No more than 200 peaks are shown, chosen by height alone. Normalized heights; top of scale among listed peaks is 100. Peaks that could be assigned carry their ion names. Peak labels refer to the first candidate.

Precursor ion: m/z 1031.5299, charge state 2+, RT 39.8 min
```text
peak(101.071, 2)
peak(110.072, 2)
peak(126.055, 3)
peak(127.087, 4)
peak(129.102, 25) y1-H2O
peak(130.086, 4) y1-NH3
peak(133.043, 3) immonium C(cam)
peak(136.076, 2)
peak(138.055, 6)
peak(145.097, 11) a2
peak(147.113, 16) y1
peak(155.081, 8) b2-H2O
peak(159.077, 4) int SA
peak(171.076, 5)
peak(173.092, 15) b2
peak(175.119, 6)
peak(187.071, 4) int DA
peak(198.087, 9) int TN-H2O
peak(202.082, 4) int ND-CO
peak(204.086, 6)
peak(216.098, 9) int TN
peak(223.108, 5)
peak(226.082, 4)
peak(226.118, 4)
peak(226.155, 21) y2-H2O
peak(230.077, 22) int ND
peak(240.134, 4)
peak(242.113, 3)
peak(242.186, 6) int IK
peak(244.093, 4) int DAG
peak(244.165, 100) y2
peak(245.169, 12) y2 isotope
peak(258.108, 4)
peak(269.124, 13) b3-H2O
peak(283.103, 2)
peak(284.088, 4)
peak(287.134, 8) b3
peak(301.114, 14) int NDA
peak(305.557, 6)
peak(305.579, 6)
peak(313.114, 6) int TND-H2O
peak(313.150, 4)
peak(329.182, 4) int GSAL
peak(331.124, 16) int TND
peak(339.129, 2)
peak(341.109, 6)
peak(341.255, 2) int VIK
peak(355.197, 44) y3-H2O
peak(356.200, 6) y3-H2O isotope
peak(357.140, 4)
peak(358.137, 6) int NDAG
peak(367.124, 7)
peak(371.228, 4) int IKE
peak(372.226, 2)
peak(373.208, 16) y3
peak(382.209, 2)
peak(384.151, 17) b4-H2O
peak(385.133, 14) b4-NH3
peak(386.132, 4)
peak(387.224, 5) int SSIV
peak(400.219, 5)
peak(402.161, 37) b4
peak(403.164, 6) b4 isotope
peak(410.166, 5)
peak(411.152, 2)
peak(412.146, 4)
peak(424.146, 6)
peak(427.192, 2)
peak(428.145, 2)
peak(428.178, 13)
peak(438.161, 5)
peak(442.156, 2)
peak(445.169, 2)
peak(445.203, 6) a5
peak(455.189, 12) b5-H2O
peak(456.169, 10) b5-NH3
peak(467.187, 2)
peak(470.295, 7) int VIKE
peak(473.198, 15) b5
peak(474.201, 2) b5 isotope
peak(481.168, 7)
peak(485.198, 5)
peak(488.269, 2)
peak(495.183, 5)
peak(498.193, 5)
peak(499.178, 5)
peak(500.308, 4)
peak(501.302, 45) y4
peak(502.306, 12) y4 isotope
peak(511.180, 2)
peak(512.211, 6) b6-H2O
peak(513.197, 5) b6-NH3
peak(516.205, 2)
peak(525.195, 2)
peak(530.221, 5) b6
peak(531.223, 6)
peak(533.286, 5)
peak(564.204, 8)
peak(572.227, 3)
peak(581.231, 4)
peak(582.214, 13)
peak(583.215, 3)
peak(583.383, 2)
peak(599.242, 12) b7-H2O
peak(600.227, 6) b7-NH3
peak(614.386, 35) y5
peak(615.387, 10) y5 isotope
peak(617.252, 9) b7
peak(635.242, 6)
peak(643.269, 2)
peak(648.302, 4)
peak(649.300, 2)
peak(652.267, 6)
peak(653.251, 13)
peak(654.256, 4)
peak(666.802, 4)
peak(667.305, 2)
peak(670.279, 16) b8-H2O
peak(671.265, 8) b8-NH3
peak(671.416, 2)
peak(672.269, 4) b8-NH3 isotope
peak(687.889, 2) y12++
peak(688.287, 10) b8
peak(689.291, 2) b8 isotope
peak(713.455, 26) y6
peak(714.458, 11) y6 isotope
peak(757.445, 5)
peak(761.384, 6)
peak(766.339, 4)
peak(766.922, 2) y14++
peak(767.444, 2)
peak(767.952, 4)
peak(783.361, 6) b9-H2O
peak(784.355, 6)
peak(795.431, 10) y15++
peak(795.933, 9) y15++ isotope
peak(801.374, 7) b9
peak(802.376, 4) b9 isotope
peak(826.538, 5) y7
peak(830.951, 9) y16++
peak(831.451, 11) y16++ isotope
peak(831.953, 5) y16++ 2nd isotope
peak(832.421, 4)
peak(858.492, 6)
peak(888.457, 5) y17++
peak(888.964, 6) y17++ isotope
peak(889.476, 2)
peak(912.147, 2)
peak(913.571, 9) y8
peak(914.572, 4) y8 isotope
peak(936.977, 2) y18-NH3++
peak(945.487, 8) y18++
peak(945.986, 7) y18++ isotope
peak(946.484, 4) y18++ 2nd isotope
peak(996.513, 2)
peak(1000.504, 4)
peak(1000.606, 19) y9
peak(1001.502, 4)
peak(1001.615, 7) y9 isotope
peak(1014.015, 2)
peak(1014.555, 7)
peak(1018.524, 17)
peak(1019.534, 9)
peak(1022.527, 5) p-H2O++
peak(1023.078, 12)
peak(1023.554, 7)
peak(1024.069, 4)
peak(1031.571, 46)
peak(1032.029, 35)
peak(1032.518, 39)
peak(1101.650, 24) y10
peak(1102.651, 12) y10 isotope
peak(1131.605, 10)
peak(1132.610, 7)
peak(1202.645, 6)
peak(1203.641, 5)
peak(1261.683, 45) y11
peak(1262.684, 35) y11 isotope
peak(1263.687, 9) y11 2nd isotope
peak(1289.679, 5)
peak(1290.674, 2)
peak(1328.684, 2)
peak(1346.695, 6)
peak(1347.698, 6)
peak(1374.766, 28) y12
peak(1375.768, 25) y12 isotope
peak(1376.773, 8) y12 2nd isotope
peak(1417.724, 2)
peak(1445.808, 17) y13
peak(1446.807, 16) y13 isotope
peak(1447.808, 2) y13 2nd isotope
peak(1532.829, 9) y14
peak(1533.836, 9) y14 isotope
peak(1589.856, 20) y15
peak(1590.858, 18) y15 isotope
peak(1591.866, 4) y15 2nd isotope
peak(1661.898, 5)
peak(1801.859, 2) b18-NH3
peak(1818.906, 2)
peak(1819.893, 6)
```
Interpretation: ATNDAGSALC[Carbamidomethyl]TSSIVIKEPK
Confidence in the match: 0.99
Elemental formula: C86H148N24O32S
Precursor error: +2.0 ppm
Intensity explained: 67%
Stretches of unproven order: A1-T2

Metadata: Species: Mus musculus. Experimental condition: treatment: pulsed SILAC heavy lysine diet. Protein digestion was performed with trypsin. Which fragmentation method? HCD.